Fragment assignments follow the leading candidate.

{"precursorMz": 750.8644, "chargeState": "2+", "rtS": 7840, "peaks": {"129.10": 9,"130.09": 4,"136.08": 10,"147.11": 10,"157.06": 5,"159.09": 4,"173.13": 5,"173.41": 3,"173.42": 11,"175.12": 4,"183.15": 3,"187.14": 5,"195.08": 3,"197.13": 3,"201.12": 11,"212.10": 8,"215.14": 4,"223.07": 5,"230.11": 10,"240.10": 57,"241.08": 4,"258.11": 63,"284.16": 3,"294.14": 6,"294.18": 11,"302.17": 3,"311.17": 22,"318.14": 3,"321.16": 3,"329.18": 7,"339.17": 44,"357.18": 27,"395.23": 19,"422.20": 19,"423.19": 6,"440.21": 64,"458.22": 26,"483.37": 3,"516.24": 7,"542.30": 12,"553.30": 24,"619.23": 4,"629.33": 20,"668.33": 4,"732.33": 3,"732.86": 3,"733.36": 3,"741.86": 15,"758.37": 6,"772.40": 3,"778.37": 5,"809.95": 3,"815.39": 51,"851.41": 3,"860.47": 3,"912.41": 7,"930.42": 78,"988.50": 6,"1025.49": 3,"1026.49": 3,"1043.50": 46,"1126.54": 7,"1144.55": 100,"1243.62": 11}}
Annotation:
ion	m/z
y1 +K	147.11
y2 +F	294.18
y3 +T	395.23
y4 +F	542.30
y5 +S	629.33
y6 +E	758.37
y7 +G	815.39
y8 +D	930.42
y9 +I	1043.50
y10 +T	1144.55
y11 +V	1243.62
b1 +(fo)-Q	157.06
b2 +T	258.11
b3 +V	357.18
b4 +T	458.22
y1-18	129.10
y1-17	130.09
y8-18	912.41
y9-18	1025.49
y10-18	1126.54
b2-18	240.10
b2-17	241.08
b3-18	339.17
b4-18	440.21
b5-18	553.30
b6-18	668.33
a2	230.11
a3	329.18
parent-18^2	741.86
int. TV-28	173.13
int. TI-28	187.14
int. TI-18	197.13
int. TV	201.12
int. TI	215.14
int. TVT-18	284.16
int. TVT	302.17
y9-18 13C	1026.49
ID: (fo)-QTVTIDGESFTFK
Probability correct: 90%
Also possible: none found
Modified residues: formylation on the N-terminus; Molecular formula: C67H101N15O24; Calculated mass: 1499.7144 Da; Precursor mass error: -0.1 ppm; Matched intensity: 84%; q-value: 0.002; Protein: Cell wall-binding repeat protein (CLOSTASPAR_06705, C0DBP8); Organism: [Clostridium] asparagiforme; Observed mass: 1499.714 Da

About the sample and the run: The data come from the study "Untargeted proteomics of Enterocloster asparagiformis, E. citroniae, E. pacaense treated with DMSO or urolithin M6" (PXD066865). Experimental condition: material: cell lysate; treatment: vehicle (DMSO); time: 4 h. The peptides result from digestion with trypsin. Instrument for these spectra: Orbitrap Fusion.